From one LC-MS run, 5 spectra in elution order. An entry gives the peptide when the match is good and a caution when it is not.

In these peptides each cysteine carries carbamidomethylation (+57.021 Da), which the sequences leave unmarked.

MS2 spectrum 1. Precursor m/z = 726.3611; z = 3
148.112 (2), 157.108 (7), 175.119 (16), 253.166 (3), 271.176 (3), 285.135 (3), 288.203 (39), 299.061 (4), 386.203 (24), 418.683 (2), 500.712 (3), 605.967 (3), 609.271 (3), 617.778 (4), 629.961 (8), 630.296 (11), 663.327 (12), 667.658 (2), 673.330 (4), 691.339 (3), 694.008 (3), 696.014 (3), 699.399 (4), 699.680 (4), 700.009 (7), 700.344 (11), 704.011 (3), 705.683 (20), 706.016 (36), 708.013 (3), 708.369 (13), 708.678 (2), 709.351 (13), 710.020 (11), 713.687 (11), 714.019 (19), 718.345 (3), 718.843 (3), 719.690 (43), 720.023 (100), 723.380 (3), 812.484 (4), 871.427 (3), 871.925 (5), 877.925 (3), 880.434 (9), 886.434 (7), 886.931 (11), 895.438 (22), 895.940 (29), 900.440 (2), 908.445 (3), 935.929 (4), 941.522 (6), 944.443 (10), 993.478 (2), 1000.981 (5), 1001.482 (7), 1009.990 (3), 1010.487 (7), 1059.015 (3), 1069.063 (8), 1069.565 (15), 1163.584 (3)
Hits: no reliable match
Observed mass: 2176.061 Da

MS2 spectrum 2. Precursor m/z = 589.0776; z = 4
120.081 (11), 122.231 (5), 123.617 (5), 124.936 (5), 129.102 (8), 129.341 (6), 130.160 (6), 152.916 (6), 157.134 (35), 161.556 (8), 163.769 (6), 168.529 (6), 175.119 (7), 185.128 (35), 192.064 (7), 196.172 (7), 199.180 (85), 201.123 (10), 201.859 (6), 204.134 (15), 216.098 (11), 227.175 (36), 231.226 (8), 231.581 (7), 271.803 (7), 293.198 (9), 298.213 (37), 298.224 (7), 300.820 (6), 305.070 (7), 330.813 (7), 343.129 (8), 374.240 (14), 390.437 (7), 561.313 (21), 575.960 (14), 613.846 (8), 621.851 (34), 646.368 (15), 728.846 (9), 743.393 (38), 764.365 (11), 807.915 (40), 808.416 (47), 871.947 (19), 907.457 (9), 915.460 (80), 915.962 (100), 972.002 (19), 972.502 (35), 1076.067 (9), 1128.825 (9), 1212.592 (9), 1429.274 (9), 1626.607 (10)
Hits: {"LIALLSQEGADFRVVTHEAVGK": "high"}
PTMs: none; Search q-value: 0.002; Observed mass: 2352.281 Da; Order taken from the database: G9-D11, F12-E18, A19-V20, G21-K22
Matched peaks:
| m/z | ion |
|---|---|
| 915.962 | y17^2+ isotope |
| 199.180 | a2 |
| 915.460 | y17^2+ |
| 808.416 | y15^2+ isotope |
| 807.915 | y15^2+ |
| 743.393 | y14^2+ |
| 298.213 | b3 |
| 227.175 | b2 |
| 157.134 | internal-IA-CO |
| 185.128 | internal-IA |
| 972.502 | y18^2+ isotope |
| 621.851 | y11^2+ |
| 972.002 | y18^2+ |
| 871.947 | y16^2+ |
| 204.134 | y2 |
| 374.240 | y4 |
| 120.081 | imm(F) |
| 216.098 | internal-SQ |
| 201.123 | internal-LS |
| 129.102 | y1-H2O |

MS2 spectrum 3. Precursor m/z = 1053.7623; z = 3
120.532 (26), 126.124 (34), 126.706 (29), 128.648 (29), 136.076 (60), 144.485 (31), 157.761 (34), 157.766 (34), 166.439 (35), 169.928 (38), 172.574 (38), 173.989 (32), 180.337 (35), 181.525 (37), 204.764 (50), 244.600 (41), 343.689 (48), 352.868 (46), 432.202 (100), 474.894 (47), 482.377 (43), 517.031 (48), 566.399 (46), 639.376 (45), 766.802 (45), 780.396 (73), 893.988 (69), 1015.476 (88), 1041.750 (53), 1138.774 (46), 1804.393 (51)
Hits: none found
Observed mass: 3158.265 Da

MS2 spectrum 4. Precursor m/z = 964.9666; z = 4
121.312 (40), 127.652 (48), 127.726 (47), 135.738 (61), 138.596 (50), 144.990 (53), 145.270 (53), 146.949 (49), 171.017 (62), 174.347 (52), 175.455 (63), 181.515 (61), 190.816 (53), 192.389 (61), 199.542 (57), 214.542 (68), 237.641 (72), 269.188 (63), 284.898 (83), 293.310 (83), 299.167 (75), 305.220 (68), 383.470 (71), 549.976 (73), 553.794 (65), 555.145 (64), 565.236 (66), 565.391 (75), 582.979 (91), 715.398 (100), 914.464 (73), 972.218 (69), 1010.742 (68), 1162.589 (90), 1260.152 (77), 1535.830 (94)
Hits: none found
Observed mass: 3855.837 Da

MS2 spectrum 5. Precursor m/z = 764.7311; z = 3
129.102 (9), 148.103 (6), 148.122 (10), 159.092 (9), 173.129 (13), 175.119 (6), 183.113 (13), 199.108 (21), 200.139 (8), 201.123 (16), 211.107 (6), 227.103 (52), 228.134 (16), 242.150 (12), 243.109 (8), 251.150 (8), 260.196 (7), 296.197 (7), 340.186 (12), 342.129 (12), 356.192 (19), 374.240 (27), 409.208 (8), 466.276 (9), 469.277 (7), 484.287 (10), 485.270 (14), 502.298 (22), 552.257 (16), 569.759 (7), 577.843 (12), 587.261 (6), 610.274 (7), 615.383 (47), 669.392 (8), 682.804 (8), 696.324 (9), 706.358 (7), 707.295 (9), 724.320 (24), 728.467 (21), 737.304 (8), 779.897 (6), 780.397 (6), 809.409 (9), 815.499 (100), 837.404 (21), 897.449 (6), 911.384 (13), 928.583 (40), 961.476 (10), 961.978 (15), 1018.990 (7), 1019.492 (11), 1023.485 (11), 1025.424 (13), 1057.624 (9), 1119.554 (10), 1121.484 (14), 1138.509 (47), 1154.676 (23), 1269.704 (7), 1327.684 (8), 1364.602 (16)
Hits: none found
Observed mass: 2291.171 Da

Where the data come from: The sample analysed here came from Escherichia coli. Digestion protease: trypsin. MS/MS acquired on Q Exactive.